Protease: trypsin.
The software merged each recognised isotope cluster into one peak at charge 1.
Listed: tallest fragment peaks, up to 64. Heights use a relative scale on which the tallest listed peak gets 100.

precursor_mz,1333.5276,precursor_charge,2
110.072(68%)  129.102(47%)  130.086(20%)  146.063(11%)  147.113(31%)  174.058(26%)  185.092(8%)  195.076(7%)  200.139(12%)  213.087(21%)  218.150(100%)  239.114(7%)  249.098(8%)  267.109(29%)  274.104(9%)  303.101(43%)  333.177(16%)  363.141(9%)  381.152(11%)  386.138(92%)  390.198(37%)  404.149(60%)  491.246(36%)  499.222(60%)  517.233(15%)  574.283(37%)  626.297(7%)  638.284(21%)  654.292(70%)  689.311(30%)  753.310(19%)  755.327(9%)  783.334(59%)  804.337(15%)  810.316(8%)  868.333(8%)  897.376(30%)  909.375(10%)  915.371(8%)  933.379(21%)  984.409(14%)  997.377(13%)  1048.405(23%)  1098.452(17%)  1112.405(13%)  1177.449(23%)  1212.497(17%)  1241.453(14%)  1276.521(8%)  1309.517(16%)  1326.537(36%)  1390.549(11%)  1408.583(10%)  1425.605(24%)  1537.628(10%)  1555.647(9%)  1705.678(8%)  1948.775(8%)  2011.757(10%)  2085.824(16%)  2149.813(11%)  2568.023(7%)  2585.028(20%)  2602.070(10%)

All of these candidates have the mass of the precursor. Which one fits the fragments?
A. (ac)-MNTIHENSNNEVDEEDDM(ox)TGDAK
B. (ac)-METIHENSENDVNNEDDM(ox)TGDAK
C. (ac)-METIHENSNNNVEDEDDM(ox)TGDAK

C fits best.

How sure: 99%
Fragment matches:
| m/z | ion |
|---|---|
| 147.113 | y1 |
| 218.150 | y2 |
| 333.177 | y3 |
| 390.198 | y4 |
| 491.246 | y5 |
| 638.284 | y6 |
| 753.310 | y7 |
| 868.333 | y8 |
| 997.377 | y9 |
| 1112.405 | y10 |
| 1241.453 | y11 |
| 2149.813 | y19 |
| 174.058 | b1 |
| 303.101 | b2 |
| 404.149 | b3 |
| 517.233 | b4 |
| 654.292 | b5 |
| 783.334 | b6 |
| 897.376 | b7 |
| 984.409 | b8 |
| 1098.452 | b9 |
| 1212.497 | b10 |
| 1326.537 | b11 |
| 1425.605 | b12 |
| 129.102 | y1-H2O |
| 130.086 | y1-NH3 |
| 200.139 | y2-H2O |
| 574.283 | y6-CH4SO |
| 689.311 | y7-CH4SO |
| 804.337 | y8-CH4SO |
| 933.379 | y9-CH4SO |
| 1048.405 | y10-CH4SO |
| 1177.449 | y11-CH4SO |
| 1276.521 | y12-CH4SO |
| 1705.678 | y16-CH4SO |
| 1948.775 | y18-CH4SO |
| 2085.824 | y19-CH4SO |
| 386.138 | b3-H2O |
| 499.222 | b4-H2O |
| 1309.517 | b11-NH3 |
| 1408.583 | b12-NH3 |
| 1537.628 | b13-NH3 |
| 2011.757 | b17-NH3 |
| 146.063 | a1 |
| 626.297 | a5 |
| 239.114 | int(HE-CO) |
| 249.098 | int(HE-H2O) |
| 267.109 | int(HE) |
| 274.104 | int(TGD) |
| 363.141 | int(HEN-H2O) |
| 381.152 | int(HEN) |
| 110.072 | imm H |